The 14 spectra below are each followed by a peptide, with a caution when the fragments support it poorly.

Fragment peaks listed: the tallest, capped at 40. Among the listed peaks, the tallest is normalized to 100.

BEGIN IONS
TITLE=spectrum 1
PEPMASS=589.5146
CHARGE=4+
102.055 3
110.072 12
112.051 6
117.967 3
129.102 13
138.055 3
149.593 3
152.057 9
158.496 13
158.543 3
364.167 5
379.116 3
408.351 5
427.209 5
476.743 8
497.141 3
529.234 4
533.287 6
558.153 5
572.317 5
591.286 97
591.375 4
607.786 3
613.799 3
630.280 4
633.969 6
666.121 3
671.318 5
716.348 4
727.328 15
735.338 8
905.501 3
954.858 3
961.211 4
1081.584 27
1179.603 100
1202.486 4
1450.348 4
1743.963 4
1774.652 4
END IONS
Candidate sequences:
#1 TRESIEHVLC(+57.02)NEC(+57.02)PTC(+57.02)HGR, fairly confident
Protein: Ribonuclease G (rng, P0A9J2)
What each peak is:
m/z 727.328: y6+
m/z 110.072: imm(H)
m/z 476.743: b8++
m/z 533.287: b9++
m/z 427.209: b7++
m/z 364.167: y6++
m/z 630.280: y5+
m/z 529.234: y4+
m/z 716.348: b6+
m/z 102.055: imm(E)

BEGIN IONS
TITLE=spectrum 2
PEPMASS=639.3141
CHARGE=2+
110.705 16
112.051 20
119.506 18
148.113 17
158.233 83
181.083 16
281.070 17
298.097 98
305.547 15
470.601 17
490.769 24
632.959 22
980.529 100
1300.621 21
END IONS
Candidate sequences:
#1 C(+57.02)HPFFTGKQR, tentative
What each peak is:
m/z 980.529: y8+
m/z 298.097: b2+
m/z 490.769: y8++

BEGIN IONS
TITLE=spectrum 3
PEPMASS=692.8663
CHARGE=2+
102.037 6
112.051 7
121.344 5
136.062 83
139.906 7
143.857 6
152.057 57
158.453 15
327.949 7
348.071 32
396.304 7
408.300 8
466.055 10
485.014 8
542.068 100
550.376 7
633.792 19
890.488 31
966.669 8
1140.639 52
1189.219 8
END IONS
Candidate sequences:
#1 M(+15.99)PHLLVAGTTGSGK, tentative
What each peak is:
m/z 1140.639: y12+
m/z 890.488: y10+

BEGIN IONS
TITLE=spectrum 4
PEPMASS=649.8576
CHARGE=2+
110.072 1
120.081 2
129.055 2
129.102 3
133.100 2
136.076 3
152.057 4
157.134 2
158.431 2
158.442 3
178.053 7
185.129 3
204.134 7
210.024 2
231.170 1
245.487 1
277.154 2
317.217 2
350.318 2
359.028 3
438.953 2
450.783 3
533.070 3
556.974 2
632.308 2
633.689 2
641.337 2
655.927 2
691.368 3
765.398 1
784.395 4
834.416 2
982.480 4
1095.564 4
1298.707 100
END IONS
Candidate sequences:
#1 (-17.03)-QATDSALRGVIGK, fairly confident
Protein: Protein HflK (hflK, P0ABC8)
What each peak is:
m/z 1298.707: prec+
m/z 204.134: y2+
m/z 982.480: b10+
m/z 1095.564: b11+
m/z 450.783: y9++
m/z 129.102: y1-H2O+
m/z 641.337: prec-NH3++
m/z 317.217: y3+

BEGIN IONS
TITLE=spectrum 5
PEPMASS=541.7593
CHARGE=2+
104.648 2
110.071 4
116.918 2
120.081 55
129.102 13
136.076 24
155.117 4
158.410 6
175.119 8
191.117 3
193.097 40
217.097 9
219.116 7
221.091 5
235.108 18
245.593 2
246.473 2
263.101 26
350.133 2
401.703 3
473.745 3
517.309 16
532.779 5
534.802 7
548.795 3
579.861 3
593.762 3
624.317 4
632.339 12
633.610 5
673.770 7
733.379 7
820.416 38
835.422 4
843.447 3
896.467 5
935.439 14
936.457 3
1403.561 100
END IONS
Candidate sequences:
#1 FDSTDTQLR, confident
Protein: Protein translocase subunit SecD (secD, P0AG91)
What each peak is:
m/z 120.081: imm(F)
m/z 820.416: y7+
m/z 263.101: b2+
m/z 235.108: a2+
m/z 517.309: y4+
m/z 935.439: y8+
m/z 632.339: y5+
m/z 175.119: y1+
m/z 733.379: y6+
m/z 401.703: y7-H2O++
m/z 350.133: b3+

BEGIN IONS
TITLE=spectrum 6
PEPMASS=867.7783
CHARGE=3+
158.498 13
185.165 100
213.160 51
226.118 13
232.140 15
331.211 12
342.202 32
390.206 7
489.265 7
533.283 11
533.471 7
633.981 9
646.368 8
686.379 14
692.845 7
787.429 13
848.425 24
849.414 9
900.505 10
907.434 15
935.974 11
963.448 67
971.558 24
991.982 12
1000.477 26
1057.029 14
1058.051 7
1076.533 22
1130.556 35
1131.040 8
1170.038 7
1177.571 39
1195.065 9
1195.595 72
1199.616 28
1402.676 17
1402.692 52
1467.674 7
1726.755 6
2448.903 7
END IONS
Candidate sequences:
#1 IVEFIEKPDQPQTLDSDIMAVGR, confident
Protein: UTP--glucose-1-phosphate uridylyltransferase (galF, P0AAB7)
What each peak is:
m/z 185.165: a2+
m/z 963.448: y9+
m/z 1402.692: y13+
m/z 213.160: b2+
m/z 1177.571: y11+
m/z 1130.556: y20++
m/z 342.202: b3+
m/z 1199.616: b10+
m/z 1000.477: y18++
m/z 848.425: y8+
m/z 1076.533: y10+
m/z 232.140: y2+
m/z 1057.029: y19++
m/z 226.118: QP internal
m/z 991.982: y18-NH3++
m/z 331.211: y3+
m/z 935.974: y17++
m/z 533.283: y5+
m/z 1195.065: y21++
m/z 646.368: y6+
m/z 489.265: b4+
m/z 692.845: y13-H2O++

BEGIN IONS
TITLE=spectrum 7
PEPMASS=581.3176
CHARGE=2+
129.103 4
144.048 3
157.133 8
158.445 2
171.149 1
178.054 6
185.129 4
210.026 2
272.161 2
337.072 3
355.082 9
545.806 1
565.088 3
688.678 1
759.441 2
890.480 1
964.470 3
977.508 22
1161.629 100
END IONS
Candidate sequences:
#1 ALSMDAVQKAK, fairly confident
Protein: Transketolase 1 (tktA, P27302)
What each peak is:
m/z 1161.629: prec+
m/z 977.508: y9+
m/z 157.133: a2+
m/z 185.129: b2+
m/z 129.103: y1-H2O+
m/z 759.441: y7+
m/z 272.161: b3+
m/z 890.480: y8+
m/z 545.806: y10++

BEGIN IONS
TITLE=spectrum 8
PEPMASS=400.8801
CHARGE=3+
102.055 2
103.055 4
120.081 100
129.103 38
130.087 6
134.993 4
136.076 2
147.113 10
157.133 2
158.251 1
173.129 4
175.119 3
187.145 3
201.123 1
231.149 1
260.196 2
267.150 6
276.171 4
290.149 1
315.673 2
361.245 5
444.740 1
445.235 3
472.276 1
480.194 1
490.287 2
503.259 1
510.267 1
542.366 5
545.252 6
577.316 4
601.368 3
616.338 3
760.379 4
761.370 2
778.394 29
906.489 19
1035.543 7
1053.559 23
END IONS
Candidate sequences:
#1 FFKSNSETIK, confident
Protein: Large ribosomal subunit protein uL24 (rplX, P60625)
What each peak is:
m/z 120.081: imm(F)
m/z 129.103: y1-H2O+
m/z 778.394: y7+
m/z 1053.559: y9+
m/z 906.489: y8+
m/z 147.113: y1+
m/z 1035.543: y9-H2O+
m/z 130.087: y1-NH3+
m/z 267.150: a2+
m/z 361.245: y3+
m/z 276.171: FK internal
m/z 577.316: y5+
m/z 760.379: y7-H2O+
m/z 445.235: y8-NH3++
m/z 490.287: y4+
m/z 761.370: y7-NH3+
m/z 260.196: y2+
m/z 102.055: imm(E)
m/z 444.740: y8-H2O++
m/z 472.276: y4-H2O+
m/z 510.267: b4+

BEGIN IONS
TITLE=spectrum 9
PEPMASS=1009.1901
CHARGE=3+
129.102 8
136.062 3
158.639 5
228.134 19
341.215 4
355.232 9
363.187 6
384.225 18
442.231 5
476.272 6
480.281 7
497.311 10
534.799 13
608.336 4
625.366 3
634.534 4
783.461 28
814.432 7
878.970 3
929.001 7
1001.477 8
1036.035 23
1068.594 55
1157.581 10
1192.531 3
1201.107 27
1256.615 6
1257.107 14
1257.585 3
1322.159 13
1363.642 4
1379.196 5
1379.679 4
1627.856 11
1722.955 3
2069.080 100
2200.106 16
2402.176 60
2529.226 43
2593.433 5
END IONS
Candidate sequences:
#1 GVLNLQSNMPDTKPGLYEPTSPPIITDK, fairly confident
Protein: Quinoprotein glucose dehydrogenase (gcd, P15877)
What each peak is:
m/z 2069.080: y19+
m/z 1068.594: y10+
m/z 2529.226: y23+
m/z 783.461: y7+
m/z 1201.107: y22++
m/z 228.134: LN internal
m/z 384.225: b4+
m/z 2200.106: y20+
m/z 1257.107: y23-NH3++ isotope
m/z 534.799: y10++
m/z 1627.856: y15+
m/z 497.311: b5+
m/z 1157.581: y21++
m/z 129.102: a2+
m/z 480.281: b5-NH3+
m/z 929.001: y17++
m/z 814.432: y15++
m/z 1256.615: y23-NH3++
m/z 476.272: y4+
m/z 363.187: y3+
m/z 442.231: PDTK internal
m/z 608.336: b6-NH3+
m/z 625.366: b6+

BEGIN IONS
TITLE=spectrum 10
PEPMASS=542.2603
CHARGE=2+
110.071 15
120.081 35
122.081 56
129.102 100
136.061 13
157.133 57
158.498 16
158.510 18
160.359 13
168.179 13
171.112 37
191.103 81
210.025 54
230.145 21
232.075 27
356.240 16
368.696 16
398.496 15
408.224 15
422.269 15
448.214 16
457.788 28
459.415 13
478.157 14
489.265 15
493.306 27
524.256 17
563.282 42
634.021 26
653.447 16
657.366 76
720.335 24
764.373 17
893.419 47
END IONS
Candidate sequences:
#1 AC(+57.02)VKGTFETA, fairly confident
Protein: Isoaspartyl dipeptidase (iadA, P39377)
What each peak is:
m/z 191.103: y2+
m/z 893.419: b8+
m/z 120.081: imm(F)
m/z 232.075: b2+
m/z 764.373: b7+

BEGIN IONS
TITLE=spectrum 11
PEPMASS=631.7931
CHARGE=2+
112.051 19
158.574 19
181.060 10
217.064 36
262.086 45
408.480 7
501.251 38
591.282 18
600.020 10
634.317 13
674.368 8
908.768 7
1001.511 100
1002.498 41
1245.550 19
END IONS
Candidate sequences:
#1 M(+15.99)NPETNSIANR, tentative
What each peak is:
m/z 1001.511: y9+
m/z 262.086: b2+
m/z 501.251: y9++
m/z 674.368: y6+

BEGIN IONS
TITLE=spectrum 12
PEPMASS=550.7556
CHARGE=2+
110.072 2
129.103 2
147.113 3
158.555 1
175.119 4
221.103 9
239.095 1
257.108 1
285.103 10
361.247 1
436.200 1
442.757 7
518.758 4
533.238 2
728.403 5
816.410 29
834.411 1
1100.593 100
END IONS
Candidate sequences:
#1 M(+15.99)HPDQDTLK, fairly confident
Protein: Ubiquinone/menaquinone biosynthesis C-methyltransferase UbiE (ubiE, P0A888)
What each peak is:
m/z 816.410: y7+
m/z 285.103: b2+
m/z 221.103: b2-CH4SO+
m/z 518.758: prec-CH4SO++
m/z 147.113: y1+
m/z 110.072: imm(H)
m/z 129.103: y1-H2O+
m/z 361.247: y3+
m/z 257.108: a2+

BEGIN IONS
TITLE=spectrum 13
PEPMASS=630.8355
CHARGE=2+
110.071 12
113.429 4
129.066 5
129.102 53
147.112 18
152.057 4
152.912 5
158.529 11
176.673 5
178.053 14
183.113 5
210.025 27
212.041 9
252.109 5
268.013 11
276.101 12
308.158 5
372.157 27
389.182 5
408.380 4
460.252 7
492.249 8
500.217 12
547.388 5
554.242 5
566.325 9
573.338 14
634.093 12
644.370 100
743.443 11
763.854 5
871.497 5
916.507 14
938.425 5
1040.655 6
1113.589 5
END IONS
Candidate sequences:
#1 EIM(+15.99)QVALNQAK, confident
Protein: Polyribonucleotide nucleotidyltransferase (pnp, Q8X9M3)
What each peak is:
m/z 644.370: y6+
m/z 129.102: y1-H2O+
m/z 372.157: b3-H2O+
m/z 147.112: y1+
m/z 573.338: y5+
m/z 500.217: b4-H2O+
m/z 276.101: M(+15.99)Q internal
m/z 743.443: y7+
m/z 460.252: y4+
m/z 389.182: IM(+15.99)Q internal
m/z 871.497: y8+

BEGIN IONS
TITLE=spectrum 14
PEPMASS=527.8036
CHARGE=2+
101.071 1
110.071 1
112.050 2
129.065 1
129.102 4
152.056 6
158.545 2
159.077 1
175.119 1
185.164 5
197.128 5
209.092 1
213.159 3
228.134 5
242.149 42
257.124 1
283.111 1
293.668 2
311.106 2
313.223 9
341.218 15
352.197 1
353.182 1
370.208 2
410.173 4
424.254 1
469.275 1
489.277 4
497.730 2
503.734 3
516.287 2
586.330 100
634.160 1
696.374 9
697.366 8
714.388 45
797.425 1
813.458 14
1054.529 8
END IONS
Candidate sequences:
#1 GALNIPNLSR, confident
Protein: tRNA-dihydrouridine(16) synthase (dusC, Q8XEC6)
What each peak is:
m/z 586.330: y5+
m/z 242.149: b3+
m/z 341.218: LNI internal
m/z 813.458: y7+
m/z 228.134: LN internal
m/z 489.277: y4+
m/z 293.668: y5++
m/z 101.071: a2+
m/z 175.119: y1+
m/z 469.275: b5+
m/z 129.065: b2+

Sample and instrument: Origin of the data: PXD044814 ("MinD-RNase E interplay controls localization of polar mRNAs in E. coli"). The sample is from Escherichia coli. The study asks which proteins localize E. coli mRNAs to the cell poles. Polar transcripts tagged with MS2 binding sites, or an untagged binding-site control, were expressed in a minicell-producing strain. Proteins bound to MS2-GFP were pulled down from purified minicells with anti-GFP and identified by LC-MS/MS. Minicells purified and lysed; anti-GFP pull-down of MS2-GFP-bound mRNA-protein complexes; on-bead trypsin digestion, C18 stage tips; nano-UPLC (Easy-nLC1000) 240-min gradient on Q Exactive Plus, HCD; MaxQuant/Perseus analysis. Digestion of the proteins employed trypsin. MS used: Q Exactive Plus. Fragment peaks have been charge-reduced to 1+ wherever their charge could be determined.